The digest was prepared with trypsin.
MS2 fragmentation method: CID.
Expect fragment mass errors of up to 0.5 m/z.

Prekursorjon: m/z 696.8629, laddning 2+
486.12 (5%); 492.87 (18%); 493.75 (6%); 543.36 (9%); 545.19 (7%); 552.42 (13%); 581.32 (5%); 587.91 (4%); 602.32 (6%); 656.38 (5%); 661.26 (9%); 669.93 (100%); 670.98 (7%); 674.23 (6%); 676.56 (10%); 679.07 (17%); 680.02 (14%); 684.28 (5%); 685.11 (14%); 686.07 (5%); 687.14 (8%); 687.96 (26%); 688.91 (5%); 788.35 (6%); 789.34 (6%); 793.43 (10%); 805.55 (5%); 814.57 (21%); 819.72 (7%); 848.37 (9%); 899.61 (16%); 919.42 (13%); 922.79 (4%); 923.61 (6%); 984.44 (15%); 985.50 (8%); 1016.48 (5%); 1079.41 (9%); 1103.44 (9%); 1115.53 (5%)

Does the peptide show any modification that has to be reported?
No, none to report.

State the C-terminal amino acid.
K, lysine.

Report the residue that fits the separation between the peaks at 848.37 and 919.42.
The residue mass of alanine (A) is 71.04, which matches the gap of 71.05.

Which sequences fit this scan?
AFAALADEGGLVMK 99%

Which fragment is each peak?
687.96 is precursor-H2O++, 552.42 is y11++, 919.42 is y9, 661.26 is y13++, 848.37 is y8, 1103.44 is y11, 543.36 is y11-H2O++, 545.19 is b6, 789.34 is b8, 1115.53 is b12, 1016.48 is b11, 587.91 is y12++

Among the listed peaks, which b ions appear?
b6, b8, b11 and b12.

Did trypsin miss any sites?
No missed cleavages.

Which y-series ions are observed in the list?
y8, y9, y11, y12 and y13.

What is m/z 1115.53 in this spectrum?
m/z 1115.53: b12, the first 12 residues (AFAALADEGGLV), charge 1+.